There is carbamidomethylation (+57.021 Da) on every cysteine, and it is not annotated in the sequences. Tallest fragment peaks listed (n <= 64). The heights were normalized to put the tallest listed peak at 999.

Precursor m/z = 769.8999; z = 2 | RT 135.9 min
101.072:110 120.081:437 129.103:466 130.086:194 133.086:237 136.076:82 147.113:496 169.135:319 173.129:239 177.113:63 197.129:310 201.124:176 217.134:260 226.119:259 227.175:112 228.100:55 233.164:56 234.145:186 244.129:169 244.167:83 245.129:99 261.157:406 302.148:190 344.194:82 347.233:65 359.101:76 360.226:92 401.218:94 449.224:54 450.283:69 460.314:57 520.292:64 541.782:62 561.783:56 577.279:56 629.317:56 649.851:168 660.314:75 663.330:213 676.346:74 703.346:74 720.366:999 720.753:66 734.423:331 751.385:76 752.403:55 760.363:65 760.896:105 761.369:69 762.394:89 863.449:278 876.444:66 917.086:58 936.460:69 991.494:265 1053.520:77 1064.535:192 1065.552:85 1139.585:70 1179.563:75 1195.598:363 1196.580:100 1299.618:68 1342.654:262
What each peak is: y1 (147.113), y2 (261.157), y3 (360.226), y6 (663.330), y7 (762.394), y8 (863.449), y9 (991.494), y11 (1195.598), y12 (1342.654), y13^2 (720.366), b2 (197.129), b3 (344.194), b4 (401.218), b6 (676.346), b8 (876.444), b10 (1064.535), b11 (1179.563), y1-H2O (129.103), y1-NH3 (130.086), y2-NH3 (244.129), b7-NH3 (760.363), a2 (169.135), parent-H2O^2 (760.896), parent-NH3^2 (761.369), internal TV-CO (173.129), internal TV (201.124), internal PF-CO (217.134), internal PF (245.129), internal PFG (302.148), internal PFGFQ (577.279), imm(Q) (101.072), imm(F) (120.081)
Match: VPFGFQTVTSDVNK
Assignment confidence: secure
Mods: none
Formula: C70H107N17O22
Theoretical neutral mass: 1537.7777 Da
Bond coverage: 12 of 13
Protein: Serpin B5 (SERPINB5, P36952)
Neutral mass: 1537.785 Da

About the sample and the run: Sampled organism(s): Homo sapiens. Sample conditions: material: colorectal tissue, microdissected cells (FFPE); clinical group: cancer. Fragmentation method: HCD.